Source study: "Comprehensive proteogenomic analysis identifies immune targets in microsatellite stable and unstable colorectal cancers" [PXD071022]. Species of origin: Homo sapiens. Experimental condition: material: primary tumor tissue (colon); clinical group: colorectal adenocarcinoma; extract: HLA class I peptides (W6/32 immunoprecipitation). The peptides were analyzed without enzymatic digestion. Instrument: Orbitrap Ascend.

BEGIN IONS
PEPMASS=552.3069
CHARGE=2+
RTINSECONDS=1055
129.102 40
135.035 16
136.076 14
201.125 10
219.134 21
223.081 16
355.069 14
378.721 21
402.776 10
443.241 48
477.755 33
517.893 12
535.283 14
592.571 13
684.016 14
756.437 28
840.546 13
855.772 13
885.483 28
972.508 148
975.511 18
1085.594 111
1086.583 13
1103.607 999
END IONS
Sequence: KKRVEDESL
Certainty: 95%
Alternative assignments: none found
PTMs: none | Formula: C46H82N14O17 | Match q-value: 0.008 | Protein's organism: Homo sapiens | Measured neutral mass: 1102.599 Da | Residues the ladder does not order: K2-D6
Explained peaks: 201.125 (y2-18) | 219.134 (y2) | 378.721 (b6^2) | 443.241 (b7^2) | 477.755 (b8-18^2) | 756.437 (b6) | 885.483 (b7) | 972.508 (b8) | 975.511 (y8) | 1103.607 (precursor)